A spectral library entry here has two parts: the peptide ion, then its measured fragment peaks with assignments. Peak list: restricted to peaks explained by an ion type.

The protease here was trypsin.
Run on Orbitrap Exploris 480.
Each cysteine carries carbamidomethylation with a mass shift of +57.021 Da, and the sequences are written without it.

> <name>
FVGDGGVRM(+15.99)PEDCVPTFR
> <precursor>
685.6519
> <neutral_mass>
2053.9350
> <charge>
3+
m/z,Abundance,annotation
120.081,100,Imm-F
133.043,2,Imm-C(cam)
175.119,9,y(1)
199.107,3,int. PT
219.149,80,a(2)
227.102,6,int. PE
247.144,16,b(2)
503.263,4,y(4)-NH3
520.289,14,y(4)
619.351,2,y(5)
779.384,14,y(6)
786.883,29,y(14)-CH4SO++
818.883,13,y(14)++
844.398,7,y(15)-CH4SO++
872.908,77,y(16)-CH4SO++
876.391,3,y(15)++
894.413,6,y(7)
895.889,3,y(16)-H2O++
896.400,5,y(16)-NH3++
904.907,39,y(16)++
922.445,10,y(17)-CH4SO++
954.444,5,y(17)++
1120.504,6,y(9)
1203.541,3,y(10)-CH4SO
$$$$
Estimated probability: 99%

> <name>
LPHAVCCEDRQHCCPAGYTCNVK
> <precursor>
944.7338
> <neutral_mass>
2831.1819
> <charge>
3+
m/z,Abundance,annotation
110.071,88,Imm-H
129.102,40,y(1)-H2O
130.086,18,y(1)-NH3
133.043,14,Imm-C(cam)
147.113,48,y(1)
181.108,26,int. HA-CO
183.149,35,a(2)
209.104,75,int. HA
211.143,21,b(2)
235.118,49,int. PH
246.181,18,y(2)
306.155,23,int. PHA
330.194,19,b(3)-H2O
348.201,47,b(3)
360.224,15,y(3)
419.239,25,b(4)
518.308,14,b(5)
621.299,20,y(5)
752.334,15,b(12)++
841.389,27,y(7)
874.693,95,y(21)+++
907.039,29,y(22)+++
907.368,76,y(22)+++ isotope
933.394,26,y(15)++
1009.469,53,y(9)
1157.954,43,y(18)++
1169.505,20,y(10)
1198.976,14,y(19)-NH3++
1207.478,48,y(19)++
1234.479,15,y(20)-NH3++
1243.006,60,y(20)++
1243.500,100,y(20)++ isotope
1311.527,28,y(21)++
1312.027,62,y(21)++ isotope
1312.505,59,y(11)-NH3
$$$$
Estimated probability: 99%

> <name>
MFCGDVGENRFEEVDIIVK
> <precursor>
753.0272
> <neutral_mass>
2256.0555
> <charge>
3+
m/z,Abundance,annotation
102.055,10,Imm-E
104.053,40,Imm-M
120.081,52,Imm-F
129.102,27,y(1)-H2O
130.086,14,y(1)-NH3
133.043,33,Imm-C(cam)
147.113,31,y(1)
218.059,5,int. CG
228.171,4,y(2)-H2O
246.181,33,y(2)
251.121,100,a(2)
279.116,18,b(2)
308.106,6,int. FC
333.086,18,int. CGD
359.264,12,y(3)
439.148,8,b(3)
472.349,10,y(4)
681.377,5,y(11)++
774.407,14,y(13)++
823.942,18,y(14)++
824.438,21,y(14)++ isotope
881.452,6,y(15)++
909.966,29,y(16)++
981.470,5,y(17)-NH3++
989.980,40,y(17)++
$$$$
Estimated probability: 99%